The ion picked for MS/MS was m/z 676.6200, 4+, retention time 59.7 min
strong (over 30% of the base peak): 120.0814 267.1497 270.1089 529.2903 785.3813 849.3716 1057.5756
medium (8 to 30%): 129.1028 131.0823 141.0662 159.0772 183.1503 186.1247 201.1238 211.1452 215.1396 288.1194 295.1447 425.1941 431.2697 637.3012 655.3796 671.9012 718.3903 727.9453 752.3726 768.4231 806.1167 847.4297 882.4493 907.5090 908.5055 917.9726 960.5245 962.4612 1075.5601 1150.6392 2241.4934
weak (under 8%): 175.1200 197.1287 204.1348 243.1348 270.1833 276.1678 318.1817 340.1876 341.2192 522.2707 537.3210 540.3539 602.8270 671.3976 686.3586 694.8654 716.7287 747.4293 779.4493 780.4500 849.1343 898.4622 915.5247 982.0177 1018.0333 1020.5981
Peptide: GTEIGVLAKAFIDQGKLIPDDVM[Oxidation]TR
Reliability: 99%
Close rivals: -
PTMs: oxidation on M23
Chemical formula: C119H199N31O38S
Calculated mass: 2702.4313 Da
Precursor mass error: +7.2 ppm
From protein: GTP:AMP phosphotransferase AK3, mitochondrial (AK3, Q9UIJ7)
Species: Homo sapiens
Observed mass: 2702.451 Da
Order not shown by the fragments: G1-T2, G5-A8, F11-I12, Q14-K16, P19-D20, V22-M23
Annotation: 120.0814: immonium F; 131.0823: a2; 141.0662: b2-H2O; 159.0772: b2; 175.1200: y1; 183.1503: int IP-CO; 186.1247: int GK; 211.1452: int IP; 215.1396: int EI-CO; 243.1348: int EI; 270.1089: b3-H2O; 270.1833: int IGV; 276.1678: y2; 288.1194: b3; 341.2192: int GVLA; 425.1941: y7²⁺; 522.2707: y4; 637.3012: y5; 686.3586: y12-NH3²⁺; 694.8654: y12²⁺; 752.3726: y13²⁺; 768.4231: y21³⁺; 785.3813: y7-CH4SO; 806.1167: y22³⁺; 849.1343: y23³⁺; 849.3716: y7; 882.4493: y15²⁺; 898.4622: y8-CH4SO; 917.9726: y16²⁺; 962.4612: y8; 982.0177: y17²⁺; 1075.5601: y9

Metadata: The sample derives from Homo sapiens. Protein digestion was performed with trypsin. Fragmentation: HCD.